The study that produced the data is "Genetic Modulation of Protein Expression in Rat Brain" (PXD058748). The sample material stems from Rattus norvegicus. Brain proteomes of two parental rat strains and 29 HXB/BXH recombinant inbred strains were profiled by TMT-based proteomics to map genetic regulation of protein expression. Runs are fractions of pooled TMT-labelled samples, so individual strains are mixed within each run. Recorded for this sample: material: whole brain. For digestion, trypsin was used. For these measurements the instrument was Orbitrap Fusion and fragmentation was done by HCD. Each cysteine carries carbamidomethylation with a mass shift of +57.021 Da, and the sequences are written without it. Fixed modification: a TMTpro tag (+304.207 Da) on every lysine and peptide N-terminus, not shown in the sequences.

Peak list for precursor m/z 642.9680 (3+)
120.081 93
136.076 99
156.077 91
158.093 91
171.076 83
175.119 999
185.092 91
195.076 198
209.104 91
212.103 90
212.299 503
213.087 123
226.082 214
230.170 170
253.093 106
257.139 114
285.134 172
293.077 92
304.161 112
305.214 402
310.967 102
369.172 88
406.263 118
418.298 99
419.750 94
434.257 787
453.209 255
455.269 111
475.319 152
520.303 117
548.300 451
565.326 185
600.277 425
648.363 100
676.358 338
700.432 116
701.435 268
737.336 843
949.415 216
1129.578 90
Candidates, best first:
1. ENQTSNPDHFYDR	almost certain, 99%
Modifications: only the fixed ones; Formula: C76[13C]7H120N22[15N]2O29; Mass error: -0.4 ppm; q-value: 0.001; Precursor neutral mass: 1925.882 Da; Order not shown by the fragments: T4-N6, P7-D8, Y11-D12
Interpreted peaks:
120.081 93 imm. F
136.076 99 imm. Y
156.077 91 unassigned
158.093 91 y1-NH3
171.076 83 unassigned
175.119 999 y1
185.092 91 internal-PD-CO
195.076 198 unassigned
209.104 91 unassigned
212.103 90 internal-NP
212.299 503 unassigned
213.087 123 internal-PD
226.082 214 unassigned
230.170 170 unassigned
253.093 106 internal-DH
257.139 114 internal-HF-CO
285.134 172 internal-HF
293.077 92 unassigned
304.161 112 unassigned
305.214 402 intact tag
310.967 102 unassigned
369.172 88 y5++
406.263 118 a1
418.298 99 unassigned
419.750 94 unassigned
434.257 787 b1
453.209 255 y3
455.269 111 unassigned
475.319 152 unassigned
520.303 117 a2
548.300 451 b2
565.326 185 unassigned
600.277 425 y4
648.363 100 a3
676.358 338 b3
700.432 116 unassigned
701.435 268 unassigned
737.336 843 y5
949.415 216 y7
1129.578 90 unassigned